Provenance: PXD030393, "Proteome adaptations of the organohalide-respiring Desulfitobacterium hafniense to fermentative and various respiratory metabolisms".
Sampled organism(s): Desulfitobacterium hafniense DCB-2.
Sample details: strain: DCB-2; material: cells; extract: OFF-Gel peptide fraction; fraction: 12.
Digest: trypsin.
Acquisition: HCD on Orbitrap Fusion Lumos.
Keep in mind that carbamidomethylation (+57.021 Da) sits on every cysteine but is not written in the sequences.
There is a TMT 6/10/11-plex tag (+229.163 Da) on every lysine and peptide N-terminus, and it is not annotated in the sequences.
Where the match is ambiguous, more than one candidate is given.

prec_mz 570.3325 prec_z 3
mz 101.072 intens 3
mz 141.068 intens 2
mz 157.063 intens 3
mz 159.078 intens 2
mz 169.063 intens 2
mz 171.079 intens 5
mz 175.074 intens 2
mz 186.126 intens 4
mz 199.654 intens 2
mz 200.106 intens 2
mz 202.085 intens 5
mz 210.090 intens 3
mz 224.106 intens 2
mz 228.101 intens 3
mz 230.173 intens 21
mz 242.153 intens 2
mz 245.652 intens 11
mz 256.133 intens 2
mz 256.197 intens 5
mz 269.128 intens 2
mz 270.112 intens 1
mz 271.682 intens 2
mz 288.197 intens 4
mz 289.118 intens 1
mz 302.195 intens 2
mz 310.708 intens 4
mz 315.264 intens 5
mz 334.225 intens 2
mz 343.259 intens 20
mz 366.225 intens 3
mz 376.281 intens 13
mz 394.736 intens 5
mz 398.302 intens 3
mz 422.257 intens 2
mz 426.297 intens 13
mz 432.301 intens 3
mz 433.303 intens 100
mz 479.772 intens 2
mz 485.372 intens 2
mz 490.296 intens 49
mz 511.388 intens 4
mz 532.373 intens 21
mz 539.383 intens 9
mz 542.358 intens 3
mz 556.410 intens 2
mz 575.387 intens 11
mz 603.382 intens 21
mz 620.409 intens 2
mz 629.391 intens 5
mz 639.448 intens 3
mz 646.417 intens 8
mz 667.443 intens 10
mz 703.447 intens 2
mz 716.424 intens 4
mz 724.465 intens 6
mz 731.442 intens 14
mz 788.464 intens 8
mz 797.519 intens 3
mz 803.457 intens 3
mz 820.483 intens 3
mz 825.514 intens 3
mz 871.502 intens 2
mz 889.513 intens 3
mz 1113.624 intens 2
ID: LM(ox)IQGTSSNVGK
Confidence: 0.99
Lower-ranked matches: n/a
Calculated monoisotopic mass: 1707.9595 Da
Intensity explained: 81%
Bonds covered: 10 of 11
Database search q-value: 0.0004
From protein: Cobyric acid synthase (cobQ, B8G242)
Taxon: Desulfitobacterium hafniense
Neutral mass: 1707.976 Da
Order not shown by the fragments: none
Assignments: 376.28 [y1 +K] | 433.30 [y2 +G] | 532.37 [y3 +V] | 646.42 [y4 +N] | 820.48 [y6 +SS] | 343.26 [b1 +L] | 490.30 [b2 +M(ox)] | 603.38 [b3 +I] | 731.44 [b4 +Q] | 788.46 [b5 +G] | 889.51 [b6 +T] | 629.39 [y4-17] | 716.42 [y5-17] | 803.46 [y6-17] | 426.30 [b2-64] | 539.38 [b3-64] | 667.44 [b4-64] | 724.47 [b5-64] | 825.51 [b6-64] | 871.50 [b6-18] | 1113.62 [b9-64] | 315.26 [a1] | 575.39 [a3] | 703.45 [a4] | 141.07 [int. GT-18] | 157.06 [int. SS-18] | 159.08 [int. GT] | 175.07 [int. SS] | 202.09 [int. SN] | 242.15 [int. IQ] | 289.12 [int. SSN] | 101.07 [imm. Q] | 230.17 [tag ion]